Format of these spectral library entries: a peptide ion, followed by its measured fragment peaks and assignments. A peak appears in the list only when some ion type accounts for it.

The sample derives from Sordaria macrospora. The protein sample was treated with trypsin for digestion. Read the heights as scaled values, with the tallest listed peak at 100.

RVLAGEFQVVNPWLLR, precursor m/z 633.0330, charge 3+
(175.119,13%) y1
(214.118,4%) int VN
(276.134,15%) int FQ
(284.138,4%) int PW
(288.203,5%) y2
(397.223,4%) int PWL
(401.286,6%) y3
(440.302,8%) b4
(497.321,9%) b5
(587.368,9%) y4
(598.367,14%) a6
(626.362,100%) b6
(684.419,82%) y5
(745.435,12%) a7
(773.430,34%) b7
(781.442,5%) y6-NH3
(798.461,68%) y6
(873.492,14%) a8
(897.529,70%) y7
(901.492,85%) b8
(972.568,20%) a9
(996.591,26%) y8
(1000.554,39%) b9
Probability: 0.99

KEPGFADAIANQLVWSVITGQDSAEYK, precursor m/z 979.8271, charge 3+
(240.134,10%) b2-H2O
(243.108,6%) int NQ
(310.176,19%) y2
(314.146,9%) int ANQ
(355.175,12%) int VWS-H2O
(356.192,6%) int NQL
(373.187,8%) int VWS
(421.206,5%) y3-H2O
(427.229,7%) int IANQ
(439.221,6%) y3
(488.215,10%) int PGFAD
(510.255,8%) y4
(597.288,20%) y5
(613.301,6%) b6-NH3
(712.304,13%) y6
(745.352,7%) b7
(816.389,11%) b8
(840.369,9%) y7
(897.389,100%) y8
(929.474,21%) b9
(998.445,96%) y9
(1000.509,11%) b10
(1111.529,100%) y10
(1210.596,36%) y11
(1242.618,33%) b12
(1297.625,50%) y12
(1355.701,17%) b13
(1454.764,38%) b14
(1483.703,37%) y13
(1582.766,18%) y14
Probability: 0.99

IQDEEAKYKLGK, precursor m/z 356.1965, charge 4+
(102.055,25%) immonium E
(129.103,100%) y1-H2O
(130.086,10%) y1-NH3
(136.076,13%) immonium Y
(147.113,14%) y1
(186.124,10%) y2-H2O
(204.134,33%) y2
(317.218,32%) y3
(368.737,5%) y6++
(404.258,11%) y7++
(405.251,4%) int YKL
(445.311,12%) y4
(459.773,15%) y8-H2O++
(524.296,4%) y9-H2O++
(608.377,48%) y5
(736.477,4%) y6
Probability: 0.99

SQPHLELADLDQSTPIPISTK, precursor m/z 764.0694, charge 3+
(183.149,13%) int PI-CO
(198.088,5%) b2-H2O
(201.124,6%) int IS
(211.144,10%) int PI
(216.098,21%) b2
(229.118,9%) int DL
(235.117,6%) int PH
(244.093,10%) int DQ
(248.160,7%) y2
(335.192,17%) y3
(344.145,4%) int DLD
(477.244,9%) int PHLE
(545.331,100%) y5
(661.362,4%) int PHLELA
(692.334,11%) b6
(755.466,78%) y7
(805.412,14%) b7
(856.518,15%) y8
(876.448,14%) b8
(943.551,28%) y9
(991.487,50%) b9
(1104.551,13%) b10
(1186.631,6%) y11
(1219.586,21%) b11
Probability: 0.99

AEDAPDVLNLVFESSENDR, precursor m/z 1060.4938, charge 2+
(175.119,16%) y1
(201.087,13%) b2
(213.087,17%) int PD
(312.155,21%) int PDV
(316.114,38%) b3
(359.157,7%) a4
(387.151,13%) b4
(404.187,8%) y3
(425.238,7%) int PDVL
(539.283,8%) int PDVLN
(620.263,12%) y5
(652.366,8%) int PDVLNL
(698.296,10%) b7
(707.293,34%) y6
(811.383,3%) b8
(836.337,32%) y7
(925.426,4%) b9
(983.406,100%) y8
(1038.502,9%) b10
(1082.480,72%) y9
(1195.560,33%) y10
(1292.575,8%) y11-NH3
(1309.604,32%) y11
(1422.688,49%) y12
(1521.761,3%) y13
Probability: 0.99

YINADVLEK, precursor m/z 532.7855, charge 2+
(84.081,4%) immonium K-NH3
(86.097,36%) immonium L/I
(129.102,10%) y1-H2O
(130.087,3%) y1-NH3
(136.076,89%) immonium Y
(147.113,7%) y1
(186.088,9%) int NA
(228.135,2%) int IN
(243.134,2%) int LE
(249.160,100%) a2
(258.145,6%) y2-H2O
(276.155,7%) y2
(286.140,3%) int ADV
(301.114,11%) int NAD
(389.240,14%) y3
(391.196,2%) b3
(400.183,13%) int NADV
(488.307,10%) y4
(603.336,7%) y5
(674.370,9%) y6
(771.383,7%) y7-NH3
(788.415,59%) y7
(901.500,7%) y8
Probability: 0.99